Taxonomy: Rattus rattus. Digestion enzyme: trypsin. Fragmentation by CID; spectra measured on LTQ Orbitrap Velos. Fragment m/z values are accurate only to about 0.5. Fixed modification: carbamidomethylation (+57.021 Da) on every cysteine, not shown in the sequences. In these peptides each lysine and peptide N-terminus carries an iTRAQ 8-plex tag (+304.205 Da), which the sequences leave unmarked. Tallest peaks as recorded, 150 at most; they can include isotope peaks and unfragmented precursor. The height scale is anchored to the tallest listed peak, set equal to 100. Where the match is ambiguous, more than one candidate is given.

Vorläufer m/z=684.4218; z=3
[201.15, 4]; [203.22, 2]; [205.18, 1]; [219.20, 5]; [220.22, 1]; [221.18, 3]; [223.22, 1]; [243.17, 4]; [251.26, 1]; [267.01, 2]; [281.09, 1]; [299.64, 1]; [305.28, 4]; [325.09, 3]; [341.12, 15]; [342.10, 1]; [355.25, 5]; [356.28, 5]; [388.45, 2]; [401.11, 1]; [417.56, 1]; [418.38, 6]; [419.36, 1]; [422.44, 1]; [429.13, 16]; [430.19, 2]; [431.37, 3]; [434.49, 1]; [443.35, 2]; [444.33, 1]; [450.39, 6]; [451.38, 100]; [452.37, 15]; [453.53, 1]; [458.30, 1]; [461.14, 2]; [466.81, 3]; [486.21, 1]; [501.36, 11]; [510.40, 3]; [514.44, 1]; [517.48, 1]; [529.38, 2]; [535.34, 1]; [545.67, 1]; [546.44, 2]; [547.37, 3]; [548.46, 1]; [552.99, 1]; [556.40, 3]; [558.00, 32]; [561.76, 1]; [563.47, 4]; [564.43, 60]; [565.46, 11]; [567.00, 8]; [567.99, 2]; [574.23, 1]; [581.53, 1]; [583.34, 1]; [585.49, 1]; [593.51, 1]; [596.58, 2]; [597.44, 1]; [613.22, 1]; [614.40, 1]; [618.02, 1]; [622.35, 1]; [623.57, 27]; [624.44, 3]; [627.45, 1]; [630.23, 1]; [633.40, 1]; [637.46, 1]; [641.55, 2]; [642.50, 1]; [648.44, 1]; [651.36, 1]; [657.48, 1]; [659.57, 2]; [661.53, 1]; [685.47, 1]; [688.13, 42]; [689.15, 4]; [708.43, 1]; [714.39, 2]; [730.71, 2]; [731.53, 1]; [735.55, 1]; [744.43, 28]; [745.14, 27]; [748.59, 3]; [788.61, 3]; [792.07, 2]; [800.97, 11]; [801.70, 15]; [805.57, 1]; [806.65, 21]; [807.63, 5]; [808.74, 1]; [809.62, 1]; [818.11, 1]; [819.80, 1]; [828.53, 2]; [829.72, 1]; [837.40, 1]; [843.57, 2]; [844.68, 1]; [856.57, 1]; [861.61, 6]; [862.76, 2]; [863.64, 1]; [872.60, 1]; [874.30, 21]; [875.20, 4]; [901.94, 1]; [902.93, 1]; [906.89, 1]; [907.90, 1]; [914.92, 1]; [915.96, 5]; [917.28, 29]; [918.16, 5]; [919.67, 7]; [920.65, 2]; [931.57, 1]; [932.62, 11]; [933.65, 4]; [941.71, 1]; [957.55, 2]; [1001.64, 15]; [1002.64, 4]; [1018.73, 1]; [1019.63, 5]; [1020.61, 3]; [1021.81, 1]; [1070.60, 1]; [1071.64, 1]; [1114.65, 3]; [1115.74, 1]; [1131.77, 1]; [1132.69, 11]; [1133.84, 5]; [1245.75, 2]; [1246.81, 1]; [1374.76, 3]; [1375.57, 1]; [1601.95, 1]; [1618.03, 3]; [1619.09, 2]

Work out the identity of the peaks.
451.38 y1 +K, 564.43 y2 +L, 806.65 y4 +EL, 919.67 y5 +L, 418.38 b1 +I, 547.37 b2 +E, 748.59 b4 +NS, 861.61 b5 +L, 932.62 b6 +A, 466.81 b6^2, 1019.63 b7 +S, 510.40 b7^2, 1132.69 b8 +L, 567.00 b8^2, 1245.75 b9 +L, 623.57 b9^2, 1374.76 b10 +E, 688.13 b10^2, 800.97 b12^2 +LL, 788.61 y4-18, 529.38 b2-18, 1001.64 b7-18, 501.36 b7-18^2, 558.00 b8-18^2, 419.36 b1 13C, 452.37 y1 13C, 548.46 b2 13C, 565.46 y2 13C, 807.63 y4 13C, 862.76 b5 13C, 920.65 y5 13C, 933.65 b6 13C, 1020.61 b7 13C, 1133.84 b8 13C, 1246.81 b9 13C, 1375.57 b10 13C

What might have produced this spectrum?
IENSLASLLELLK (prob. 0.99)